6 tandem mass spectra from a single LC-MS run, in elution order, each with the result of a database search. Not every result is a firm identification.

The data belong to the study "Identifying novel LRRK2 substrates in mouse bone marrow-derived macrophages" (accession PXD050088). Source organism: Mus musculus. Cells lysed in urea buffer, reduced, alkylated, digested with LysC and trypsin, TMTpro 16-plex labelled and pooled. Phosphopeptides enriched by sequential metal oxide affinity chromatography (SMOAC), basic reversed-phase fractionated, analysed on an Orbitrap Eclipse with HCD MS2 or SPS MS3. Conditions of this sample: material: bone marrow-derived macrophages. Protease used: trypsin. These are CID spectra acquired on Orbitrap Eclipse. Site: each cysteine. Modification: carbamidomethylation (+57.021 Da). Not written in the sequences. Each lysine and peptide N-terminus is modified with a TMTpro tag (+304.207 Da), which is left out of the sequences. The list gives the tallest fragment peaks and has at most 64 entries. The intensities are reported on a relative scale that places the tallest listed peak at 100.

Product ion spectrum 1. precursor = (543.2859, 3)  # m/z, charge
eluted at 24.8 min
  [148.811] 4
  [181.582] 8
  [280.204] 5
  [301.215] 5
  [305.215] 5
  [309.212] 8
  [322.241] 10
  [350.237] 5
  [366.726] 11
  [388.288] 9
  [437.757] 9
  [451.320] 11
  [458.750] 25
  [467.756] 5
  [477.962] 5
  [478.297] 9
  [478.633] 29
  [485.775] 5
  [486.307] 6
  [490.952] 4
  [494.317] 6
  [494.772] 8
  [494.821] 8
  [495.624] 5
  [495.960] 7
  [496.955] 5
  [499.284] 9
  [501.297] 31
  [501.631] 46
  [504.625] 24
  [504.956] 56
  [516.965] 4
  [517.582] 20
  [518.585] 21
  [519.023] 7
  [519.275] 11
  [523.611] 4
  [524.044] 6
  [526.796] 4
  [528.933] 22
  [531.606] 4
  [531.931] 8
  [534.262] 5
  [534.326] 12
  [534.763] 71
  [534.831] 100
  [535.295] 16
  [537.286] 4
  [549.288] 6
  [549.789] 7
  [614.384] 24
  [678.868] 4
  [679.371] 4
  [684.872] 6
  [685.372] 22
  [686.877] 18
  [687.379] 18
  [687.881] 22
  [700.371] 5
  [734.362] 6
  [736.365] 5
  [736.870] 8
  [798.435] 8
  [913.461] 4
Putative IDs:
1) RRDS(ph)DYK (prob. 90%)
Molecular formula: C54[13C]14H113N16[15N]4O23P; Bond coverage: 4 of 6; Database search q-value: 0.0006; Protein: RNA-binding protein 5 (Rbm5, Q91YE7); Residues: 34-40
Interpreted peaks: y1 at 451.320; y2 at 614.384; b2++ at 309.212; b3++ at 366.726; y4-H3PO4 at 798.435; y5-H3PO4 at 913.461; b5-H3PO4++ at 458.750; parent-H2O+++ at 537.286; tag ion at 305.215

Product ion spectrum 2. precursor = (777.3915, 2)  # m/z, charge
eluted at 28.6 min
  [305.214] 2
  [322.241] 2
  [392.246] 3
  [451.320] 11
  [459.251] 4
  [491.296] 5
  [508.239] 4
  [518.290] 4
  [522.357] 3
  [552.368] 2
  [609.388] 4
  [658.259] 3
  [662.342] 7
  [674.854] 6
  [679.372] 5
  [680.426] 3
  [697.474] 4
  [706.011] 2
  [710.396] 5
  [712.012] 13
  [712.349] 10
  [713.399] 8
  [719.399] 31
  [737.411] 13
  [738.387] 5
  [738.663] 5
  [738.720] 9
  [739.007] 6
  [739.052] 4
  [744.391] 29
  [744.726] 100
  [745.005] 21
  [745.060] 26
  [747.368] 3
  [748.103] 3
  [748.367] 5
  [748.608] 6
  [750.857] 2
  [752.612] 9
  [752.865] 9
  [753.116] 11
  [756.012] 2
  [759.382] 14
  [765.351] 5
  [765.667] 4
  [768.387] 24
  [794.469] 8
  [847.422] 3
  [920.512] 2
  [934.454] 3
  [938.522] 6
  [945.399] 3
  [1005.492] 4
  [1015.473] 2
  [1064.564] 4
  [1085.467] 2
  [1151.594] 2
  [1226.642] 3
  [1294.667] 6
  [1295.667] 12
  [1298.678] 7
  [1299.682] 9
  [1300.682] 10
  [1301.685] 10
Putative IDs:
1) SGS(ph)GSGGASAK (prob. 90%)
2) SGSGS(ph)GGASAK (prob. 5%)
The fragments leave the site open.
Molecular formula: C48[13C]14H107N14[15N]4O25P; Bond coverage: 7 of 10; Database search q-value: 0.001; Protein: Serine/threonine-protein kinase WNK1 (Wnk1, P83741); Residues: 181-191
Interpreted peaks (first sequence): y1 at 451.320; y2 at 522.357; y3 at 609.388; y4 at 680.426; y6 at 794.469; y8 at 938.522; b1 at 392.246; b8 at 945.399; y8-H2O at 920.512; y10-H3PO4 at 1064.564; b3-H3PO4 at 518.290; b5-H3PO4 at 662.342; b8-H3PO4 at 847.422; b9-H3PO4 at 934.454; b10-H3PO4 at 1005.492; b10-H2O at 1085.467; parent-H2O++ at 768.387; tag ion at 305.214

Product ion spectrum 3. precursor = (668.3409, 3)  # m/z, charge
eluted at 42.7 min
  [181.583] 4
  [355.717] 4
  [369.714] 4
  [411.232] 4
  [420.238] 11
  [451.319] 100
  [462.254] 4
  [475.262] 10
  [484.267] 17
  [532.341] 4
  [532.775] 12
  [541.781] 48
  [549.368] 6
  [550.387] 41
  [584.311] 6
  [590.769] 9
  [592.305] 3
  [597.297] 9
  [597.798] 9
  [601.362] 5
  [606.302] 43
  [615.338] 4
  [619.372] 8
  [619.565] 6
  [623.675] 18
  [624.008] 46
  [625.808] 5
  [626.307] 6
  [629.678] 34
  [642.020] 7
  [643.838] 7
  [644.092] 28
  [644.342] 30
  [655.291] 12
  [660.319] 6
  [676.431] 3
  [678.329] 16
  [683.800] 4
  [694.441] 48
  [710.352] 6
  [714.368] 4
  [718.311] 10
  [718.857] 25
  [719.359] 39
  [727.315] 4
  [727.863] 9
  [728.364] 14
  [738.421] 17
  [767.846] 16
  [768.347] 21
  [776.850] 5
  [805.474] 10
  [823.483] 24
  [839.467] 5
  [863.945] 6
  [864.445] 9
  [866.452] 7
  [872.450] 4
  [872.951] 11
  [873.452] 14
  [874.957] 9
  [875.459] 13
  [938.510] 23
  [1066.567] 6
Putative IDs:
1) NLS(ph)HTQDEGSVK (prob. 80%)
2) NLSHT(ph)QDEGSVK (prob. 15%)
The fragments leave the site open.
Protein: Uveal autoantigen with coiled-coil domains and ankyrin repeats (Uaca, Q8CGB3); Residues: 278-289
Interpreted peaks (first sequence): y1 at 451.319; y2 at 550.387; y4 at 694.441; y5 at 823.483; y6 at 938.510; y7 at 1066.567; y8++ at 584.311; b2 at 532.341; b7++ at 590.769; b8++ at 655.291; b9++ at 683.800; b10++ at 727.315; b11++ at 776.850; y4-H2O at 676.431; y5-H2O at 805.474; y9-H2O++ at 643.838; b3-H3PO4 at 601.362; b4-H3PO4 at 738.421; b4-H3PO4++ at 369.714; b5-H3PO4 at 839.467; b5-H3PO4++ at 420.238; b6-H3PO4++ at 484.267; b7-H3PO4++ at 541.781; b8-H3PO4++ at 606.302; b10-H3PO4++ at 678.329; b10-H2O++ at 718.311; b11-H3PO4++ at 727.863; b11-H2O++ at 767.846; b11-H3PO4++ iso1 at 728.364; b11-H2O++ iso1 at 768.347

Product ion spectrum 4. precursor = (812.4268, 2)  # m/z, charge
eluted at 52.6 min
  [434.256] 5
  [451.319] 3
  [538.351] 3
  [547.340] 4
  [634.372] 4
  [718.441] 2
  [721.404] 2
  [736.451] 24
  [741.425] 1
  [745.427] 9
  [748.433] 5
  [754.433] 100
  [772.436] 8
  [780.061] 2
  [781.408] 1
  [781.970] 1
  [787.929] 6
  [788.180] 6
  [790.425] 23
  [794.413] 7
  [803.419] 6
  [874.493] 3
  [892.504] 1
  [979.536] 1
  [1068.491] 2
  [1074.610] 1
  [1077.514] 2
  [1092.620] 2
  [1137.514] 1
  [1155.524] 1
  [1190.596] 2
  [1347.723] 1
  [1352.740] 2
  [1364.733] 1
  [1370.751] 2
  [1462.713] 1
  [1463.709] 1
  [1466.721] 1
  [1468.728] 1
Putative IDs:
1) EISSS(ph)PTSK (prob. 99%)
Molecular formula: C54[13C]14H117N12[15N]4O26P; Bond coverage: 7 of 8; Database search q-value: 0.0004; Protein: Serine/arginine repetitive matrix protein 2 (Srrm2, Q8BTI8); Residues: 450-458
Interpreted peaks: y1 at 451.319; y2 at 538.351; y4 at 736.451; y7 at 1077.514; y8 at 1190.596; b1 at 434.256; b2 at 547.340; b3 at 634.372; b4 at 721.404; y4-H2O at 718.441; y6-H3PO4 at 892.504; y7-H3PO4 at 979.536; y8-H3PO4 at 1092.620; b5-H3PO4 at 790.425; b7-H2O at 1068.491; b8-H2O at 1155.524; parent-H2O++ at 803.419

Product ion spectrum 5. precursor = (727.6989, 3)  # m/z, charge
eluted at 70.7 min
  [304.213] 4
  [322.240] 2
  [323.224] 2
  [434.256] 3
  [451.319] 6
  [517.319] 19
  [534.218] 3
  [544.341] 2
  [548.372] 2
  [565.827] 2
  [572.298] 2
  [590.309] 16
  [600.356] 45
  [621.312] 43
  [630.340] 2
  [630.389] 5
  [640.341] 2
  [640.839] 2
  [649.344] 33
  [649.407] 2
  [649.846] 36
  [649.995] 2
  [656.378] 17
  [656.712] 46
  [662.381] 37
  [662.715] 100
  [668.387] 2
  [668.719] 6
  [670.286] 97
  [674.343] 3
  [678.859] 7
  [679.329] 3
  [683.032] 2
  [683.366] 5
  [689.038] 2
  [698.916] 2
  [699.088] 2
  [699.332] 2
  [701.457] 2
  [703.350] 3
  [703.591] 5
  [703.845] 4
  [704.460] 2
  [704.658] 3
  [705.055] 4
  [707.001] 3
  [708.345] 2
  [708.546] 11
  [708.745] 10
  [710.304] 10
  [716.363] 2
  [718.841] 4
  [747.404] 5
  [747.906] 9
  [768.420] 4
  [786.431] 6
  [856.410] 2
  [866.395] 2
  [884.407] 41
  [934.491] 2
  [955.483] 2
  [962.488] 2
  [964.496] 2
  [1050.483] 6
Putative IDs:
1) ESS(ph)PVPS(ph)PTLDRK (prob. 70%)
2) ES(ph)SPVPS(ph)PTLDRK (prob. 30%)
The fragments leave the site open.
Protein: Spectrin beta chain, non-erythrocytic 1 (Sptbn1, Q62261); Residues: 2162-2174
Interpreted peaks (first sequence): y1 at 451.319; y2++ at 304.213; y6++ at 517.319; y8++ at 649.344; y10++ at 747.404; b1 at 434.256; b5 at 884.407; y8-H3PO4++ at 600.356; y8-H2O++ at 640.341; b3-H3PO4 at 590.309; b5-H3PO4 at 786.431; b5-H2O at 866.395; b7-H3PO4 at 1050.483; a5 at 856.410; y8-H2O++ iso1 at 640.839; y8++ iso1 at 649.846; y10++ iso1 at 747.906

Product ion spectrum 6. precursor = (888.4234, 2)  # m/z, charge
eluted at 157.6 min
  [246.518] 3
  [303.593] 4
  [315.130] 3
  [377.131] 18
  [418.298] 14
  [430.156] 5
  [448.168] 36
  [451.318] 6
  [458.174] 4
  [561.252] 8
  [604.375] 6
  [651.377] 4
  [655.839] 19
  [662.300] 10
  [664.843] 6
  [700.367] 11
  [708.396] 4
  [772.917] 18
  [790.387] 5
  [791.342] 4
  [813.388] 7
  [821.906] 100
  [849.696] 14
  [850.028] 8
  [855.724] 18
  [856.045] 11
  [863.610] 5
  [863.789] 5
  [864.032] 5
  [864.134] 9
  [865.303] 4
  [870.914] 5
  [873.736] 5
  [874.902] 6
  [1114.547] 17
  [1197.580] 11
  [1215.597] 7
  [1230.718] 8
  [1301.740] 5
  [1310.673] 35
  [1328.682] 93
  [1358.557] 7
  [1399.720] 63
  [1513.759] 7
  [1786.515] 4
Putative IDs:
1) IWLS(ph)TETLANED (prob. 85%)
2) IWLST(ph)ETLANED (prob. 10%)
The fragments leave the site open.
Molecular formula: C69[13C]7H120N15[15N]2O29P; Bond coverage: 8 of 11; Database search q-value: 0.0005; Protein: Myotubularin-related protein 10 (Mtmr10, Q7TPM9); Residues: 760-771
Interpreted peaks (first sequence): y3 at 377.131; y4 at 448.168; y5 at 561.252; y6 at 662.300; y7 at 791.342; y11 at 1358.557; b1 at 418.298; b2 at 604.375; b6 at 1114.547; b7 at 1215.597; b8 at 1328.682; b9 at 1399.720; b10 at 1513.759; y4-H2O at 430.156; b7-H2O at 1197.580; b8-H2O at 1310.673; b9-H3PO4 at 1301.740; internal ANE at 315.130